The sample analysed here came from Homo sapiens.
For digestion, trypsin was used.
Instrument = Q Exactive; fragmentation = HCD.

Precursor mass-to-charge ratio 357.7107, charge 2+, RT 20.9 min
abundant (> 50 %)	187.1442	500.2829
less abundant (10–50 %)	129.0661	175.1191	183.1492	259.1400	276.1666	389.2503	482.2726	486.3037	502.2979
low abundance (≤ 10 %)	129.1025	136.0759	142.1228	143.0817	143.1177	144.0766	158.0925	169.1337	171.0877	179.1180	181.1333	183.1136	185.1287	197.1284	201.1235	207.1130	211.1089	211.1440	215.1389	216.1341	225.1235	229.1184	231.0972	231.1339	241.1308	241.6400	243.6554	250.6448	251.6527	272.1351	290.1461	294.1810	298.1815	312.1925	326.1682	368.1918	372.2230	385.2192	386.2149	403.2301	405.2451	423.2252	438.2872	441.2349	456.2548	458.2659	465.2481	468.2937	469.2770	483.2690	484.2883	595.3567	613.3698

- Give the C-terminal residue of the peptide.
  Lysine [K].

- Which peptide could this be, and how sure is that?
  TLPAGQK, probability 0.85; anything else, probability 0.15

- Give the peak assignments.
  129.0661 internal AG | 129.1025 y1-H2O+ | 183.1492 internal LP-CO | 187.1442 a2+ | 197.1284 b2-H2O+ | 211.1440 internal LP | 215.1389 b2+ | 250.6448 y5++ | 294.1810 b3-H2O+ | 312.1925 b3+ | 385.2192 y4-H2O+ | 403.2301 y4+ | 500.2829 y5+ | 613.3698 y6+